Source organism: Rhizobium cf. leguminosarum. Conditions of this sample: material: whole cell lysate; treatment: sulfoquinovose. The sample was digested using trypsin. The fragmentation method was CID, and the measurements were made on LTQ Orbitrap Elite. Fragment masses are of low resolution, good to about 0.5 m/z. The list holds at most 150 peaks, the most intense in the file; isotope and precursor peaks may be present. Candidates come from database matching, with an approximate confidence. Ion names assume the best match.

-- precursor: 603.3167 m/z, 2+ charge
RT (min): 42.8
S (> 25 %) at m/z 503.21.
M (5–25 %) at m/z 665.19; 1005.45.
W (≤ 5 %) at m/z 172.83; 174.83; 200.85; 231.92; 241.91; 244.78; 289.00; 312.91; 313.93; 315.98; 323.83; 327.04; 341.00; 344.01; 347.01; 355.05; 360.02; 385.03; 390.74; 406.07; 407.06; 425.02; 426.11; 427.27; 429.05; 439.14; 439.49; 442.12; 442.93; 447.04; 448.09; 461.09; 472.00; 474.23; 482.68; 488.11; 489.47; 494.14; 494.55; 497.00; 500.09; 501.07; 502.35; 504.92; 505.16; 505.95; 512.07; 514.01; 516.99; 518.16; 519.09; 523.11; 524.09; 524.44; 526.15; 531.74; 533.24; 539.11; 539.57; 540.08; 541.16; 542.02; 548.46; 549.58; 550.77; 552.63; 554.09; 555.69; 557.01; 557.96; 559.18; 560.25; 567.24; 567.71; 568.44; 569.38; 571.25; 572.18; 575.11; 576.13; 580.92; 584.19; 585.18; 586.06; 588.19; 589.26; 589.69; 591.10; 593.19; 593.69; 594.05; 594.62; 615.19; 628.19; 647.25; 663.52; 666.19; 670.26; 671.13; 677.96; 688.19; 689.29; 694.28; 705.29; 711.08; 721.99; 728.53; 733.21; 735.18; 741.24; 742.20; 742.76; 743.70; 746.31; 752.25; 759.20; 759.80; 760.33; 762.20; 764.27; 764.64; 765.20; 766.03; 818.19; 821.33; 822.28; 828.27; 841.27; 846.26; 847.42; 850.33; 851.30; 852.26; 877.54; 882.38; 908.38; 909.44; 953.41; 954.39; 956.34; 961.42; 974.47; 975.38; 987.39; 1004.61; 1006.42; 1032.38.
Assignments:
- 447.04: y4
- 518.16: y5 +A
- 665.19: y6 +F
- 1005.45: y10
- 503.21: y10^2+
- 541.16: b6
- 494.14: y10-H2O^2+
- 523.11: b6-H2O
- 448.09: y4 isotope
- 519.09: y5 isotope
- 524.09: b6-H2O isotope
- 542.02: b6 isotope
- 666.19: y6 isotope
- 1006.42: y10 isotope
First choice: SLPSGVFASQGR, probability 99%
Elemental formula: C52H84N16O17 | Calculated monoisotopic mass: 1204.6200 Da | Precursor error: -1.0 ppm | Explained intensity: 59% | Cleavages seen: 4 of 11